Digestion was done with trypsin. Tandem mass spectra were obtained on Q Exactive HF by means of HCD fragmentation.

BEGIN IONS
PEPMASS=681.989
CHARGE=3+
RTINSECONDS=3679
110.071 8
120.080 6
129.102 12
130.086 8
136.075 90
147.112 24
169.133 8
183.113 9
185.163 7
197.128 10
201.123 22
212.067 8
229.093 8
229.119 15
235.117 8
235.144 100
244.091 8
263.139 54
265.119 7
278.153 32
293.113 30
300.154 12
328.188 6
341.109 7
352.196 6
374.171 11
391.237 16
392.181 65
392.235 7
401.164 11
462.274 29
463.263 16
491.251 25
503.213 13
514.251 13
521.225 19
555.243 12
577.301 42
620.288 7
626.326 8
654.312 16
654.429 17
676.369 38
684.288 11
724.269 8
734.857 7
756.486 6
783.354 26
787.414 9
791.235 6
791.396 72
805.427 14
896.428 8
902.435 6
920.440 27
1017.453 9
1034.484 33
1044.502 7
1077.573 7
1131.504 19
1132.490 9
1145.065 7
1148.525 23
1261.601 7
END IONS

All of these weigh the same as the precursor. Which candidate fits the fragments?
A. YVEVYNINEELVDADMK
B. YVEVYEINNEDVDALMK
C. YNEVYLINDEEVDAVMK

Answer: B

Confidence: confident, 99%
Peak identities: 235.144 -> a2; 136.075 -> imm Y; 791.396 -> y7; 392.181 -> b3; 263.139 -> b2; 577.301 -> y5; 676.369 -> y6; 1034.484 -> y9; 278.153 -> y2; 293.113 -> internal YE; 462.274 -> y4; 920.440 -> y8; 783.354 -> b6; 491.251 -> b4; 147.112 -> y1; 1148.525 -> y10; 201.123 -> internal VE-CO; 521.225 -> internal EVYE; 1131.504 -> y10-NH3; 654.312 -> b5; 391.237 -> y3; 229.119 -> internal VE; 129.102 -> y1-H2O; 300.154 -> internal DAL; 374.171 -> b3-H2O; 401.164 -> internal DVDA; 1017.453 -> y9-NH3; 130.086 -> y1-NH3; 244.091 -> internal NE; 229.093 -> internal NN; 265.119 -> internal YE-CO; 1261.601 -> y11; 328.188 -> internal VEV; 902.435 -> y8-H2O